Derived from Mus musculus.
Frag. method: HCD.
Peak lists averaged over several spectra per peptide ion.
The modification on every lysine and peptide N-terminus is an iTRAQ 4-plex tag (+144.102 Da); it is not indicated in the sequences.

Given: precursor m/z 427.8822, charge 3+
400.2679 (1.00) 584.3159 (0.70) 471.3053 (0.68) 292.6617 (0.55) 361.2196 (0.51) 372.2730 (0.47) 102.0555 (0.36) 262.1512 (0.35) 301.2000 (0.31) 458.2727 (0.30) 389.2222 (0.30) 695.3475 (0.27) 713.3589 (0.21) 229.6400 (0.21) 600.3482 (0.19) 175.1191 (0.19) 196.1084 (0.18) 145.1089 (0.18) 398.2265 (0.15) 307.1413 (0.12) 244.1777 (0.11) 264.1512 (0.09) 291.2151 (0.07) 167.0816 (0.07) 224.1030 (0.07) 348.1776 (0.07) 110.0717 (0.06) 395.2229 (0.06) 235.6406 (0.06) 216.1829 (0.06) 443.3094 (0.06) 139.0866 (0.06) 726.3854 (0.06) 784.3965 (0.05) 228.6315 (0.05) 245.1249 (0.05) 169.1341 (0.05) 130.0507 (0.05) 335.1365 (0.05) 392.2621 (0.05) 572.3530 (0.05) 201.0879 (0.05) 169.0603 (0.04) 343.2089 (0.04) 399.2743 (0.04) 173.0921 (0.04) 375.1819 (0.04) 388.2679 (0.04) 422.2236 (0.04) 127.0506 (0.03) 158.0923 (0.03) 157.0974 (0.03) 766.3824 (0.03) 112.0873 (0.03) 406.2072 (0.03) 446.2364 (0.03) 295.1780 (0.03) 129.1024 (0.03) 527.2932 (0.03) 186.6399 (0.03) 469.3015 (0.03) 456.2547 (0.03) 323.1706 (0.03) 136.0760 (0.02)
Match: VGVAEGS[+79.9663]PVSR (0.99)
Mods: phosphorylation on S7; Molecular formula: C48[13C]3H89N15[15N]O20P; Matched intensity: 76%; From protein: Protein unc-13 homolog D (Unc13d, B2RUP2); Protein positions: 143-153; Residues the ladder does not order: G6-S7
Assigned peaks: 102.0555 -> imm(E); 112.0873 -> imm(R-NH3); 129.1024 -> internal GV-CO; 145.1089 -> whole tag; 157.0974 -> internal GV; 158.0923 -> y1-NH3; 173.0921 -> internal AE-CO; 175.1191 -> y1; 201.0879 -> internal AE; 216.1829 -> a1; 229.6400 -> y4 2+; 244.1777 -> b1; 245.1249 -> y2-NH3; 262.1512 -> y2; 264.1512 -> y5-H3PO4 2+; 292.6617 -> y6-H3PO4 2+; 301.2000 -> b2; 343.2089 -> y3-H2O; 361.2196 -> y3; 372.2730 -> a3; 395.2229 -> precursor-H3PO4 3+; 400.2679 -> b3; 443.3094 -> a4; 458.2727 -> y4; 471.3053 -> b4; 527.2932 -> y5-H3PO4; 572.3530 -> a5; 584.3159 -> y6-H3PO4; 600.3482 -> b5; 713.3589 -> y7-H3PO4; 726.3854 -> b7-H3PO4; 784.3965 -> y8-H3PO4